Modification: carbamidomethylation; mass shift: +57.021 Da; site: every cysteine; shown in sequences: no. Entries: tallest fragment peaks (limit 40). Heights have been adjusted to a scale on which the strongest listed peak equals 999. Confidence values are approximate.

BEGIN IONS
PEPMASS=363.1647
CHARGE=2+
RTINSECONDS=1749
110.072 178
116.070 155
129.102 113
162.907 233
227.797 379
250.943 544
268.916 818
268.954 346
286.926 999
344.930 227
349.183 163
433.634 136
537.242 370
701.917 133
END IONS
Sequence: STGMSSR
Confidence in the match: 90%
Monoisotopic mass: 724.3174 Da
Precursor error: -3.5 ppm
Explained intensity: 11%
Cleavages seen: 2 of 6
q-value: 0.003
Protein: Caspase-3 (Casp3, P70677)
Location: 58-64
Taxon: Mus musculus
Precursor neutral mass: 724.315 Da
Residues the ladder does not order: S1-T2, G3-M4, S5-R7
Peak annotations:
349.18 → y3
537.24 → y5

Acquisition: The sample material stems from Mus musculus. Protease for the digest: trypsin. Instrument = Orbitrap Exploris 480; fragmentation = HCD.